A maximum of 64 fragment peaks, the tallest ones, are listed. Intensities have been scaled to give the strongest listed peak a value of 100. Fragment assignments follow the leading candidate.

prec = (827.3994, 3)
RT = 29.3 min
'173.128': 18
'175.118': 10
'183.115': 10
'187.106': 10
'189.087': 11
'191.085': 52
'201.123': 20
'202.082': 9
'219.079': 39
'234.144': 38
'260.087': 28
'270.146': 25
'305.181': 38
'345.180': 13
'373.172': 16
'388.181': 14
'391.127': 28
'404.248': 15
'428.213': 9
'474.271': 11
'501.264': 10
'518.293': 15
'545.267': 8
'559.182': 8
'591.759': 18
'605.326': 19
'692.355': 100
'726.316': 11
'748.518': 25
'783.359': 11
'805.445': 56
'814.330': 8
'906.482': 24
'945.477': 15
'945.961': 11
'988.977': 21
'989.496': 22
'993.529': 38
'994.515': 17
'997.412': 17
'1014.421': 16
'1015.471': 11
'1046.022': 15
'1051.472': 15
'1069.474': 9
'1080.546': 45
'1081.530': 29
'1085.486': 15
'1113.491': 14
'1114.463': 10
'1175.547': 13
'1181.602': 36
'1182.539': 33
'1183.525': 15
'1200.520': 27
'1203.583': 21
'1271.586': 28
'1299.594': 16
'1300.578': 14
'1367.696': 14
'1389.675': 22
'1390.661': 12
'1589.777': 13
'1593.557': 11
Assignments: nothing assigned
Top candidate: no reliable match
Measured neutral mass: 2479.176 Da

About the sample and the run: Source species: Plasmodium falciparum 3D7. Saponin-isolated parasites lysed in NP-40 buffer, anti-HA immunoprecipitation with protein A/G beads, SDS elution, in-gel stacking, trypsin digestion; LC-MS/MS on Q Exactive HF with HCD fragmentation. Experimental condition: material: asexual blood-stage parasites (saponin-isolated); extract: anti-HA immunoprecipitate. The protein sample was treated with trypsin for digestion. Fragmentation was carried out by HCD, with Q Exactive HF as the instrument.